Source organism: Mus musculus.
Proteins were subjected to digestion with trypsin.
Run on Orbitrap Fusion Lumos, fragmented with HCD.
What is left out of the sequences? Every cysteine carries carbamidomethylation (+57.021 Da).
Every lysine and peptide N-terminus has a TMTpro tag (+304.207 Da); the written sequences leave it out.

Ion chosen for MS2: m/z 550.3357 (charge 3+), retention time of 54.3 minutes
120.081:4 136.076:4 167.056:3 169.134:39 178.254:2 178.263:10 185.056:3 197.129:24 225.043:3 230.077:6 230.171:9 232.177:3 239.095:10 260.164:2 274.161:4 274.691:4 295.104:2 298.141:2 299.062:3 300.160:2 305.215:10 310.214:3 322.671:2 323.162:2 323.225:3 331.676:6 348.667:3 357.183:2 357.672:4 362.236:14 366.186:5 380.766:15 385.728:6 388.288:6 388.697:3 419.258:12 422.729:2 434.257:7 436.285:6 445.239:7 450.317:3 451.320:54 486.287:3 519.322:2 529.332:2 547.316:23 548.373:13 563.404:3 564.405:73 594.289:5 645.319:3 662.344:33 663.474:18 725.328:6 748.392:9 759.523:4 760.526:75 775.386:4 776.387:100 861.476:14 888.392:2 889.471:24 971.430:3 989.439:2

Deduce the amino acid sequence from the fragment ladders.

The precursor has m/z 550.3357 and charge 3+, which gives a neutral mass of 1647.985 Da.

For the y series, read from the C-terminus and start from water plus a proton (19.018):
y1 451.320: +432.302 = K(+304.21)
y2 564.405: +113.085 = L/I
y3 663.474: +99.069 = V
y4 760.526: +97.052 = P
Gap between the last y ion and the whole peptide (MH+): 888.47 = residues left unassigned

We read the b series from the N-terminus, starting from a proton (1.007):
b1 362.236: +361.229 = G with the terminal +304.21
b2 419.258: +57.022 = G
b3 547.316: +128.058 = Q
b4 662.344: +115.028 = D
b5 776.387: +114.043 = N
b6 889.471: +113.084 = L/I

Peptide: GGQDNIPVLK | calculated mass: 1647.981 Da. The mass differences alone cannot distinguish L from I.

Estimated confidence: high
Assignments: int. PV-28 = 169.134, int. PV = 197.129, int. DN = 230.077, tag ion = 305.215, int. IPV = 310.214, b1 = 362.236, y4(2+) = 380.766, b2 = 419.258, y1 = 451.320, a3 = 519.322, b3 = 547.316, y2 = 564.405, b4-17 = 645.319, b4 = 662.344, y3 = 663.474, a5 = 748.392, y4 = 760.526, b5 = 776.387, a6 = 861.476, b6 = 889.471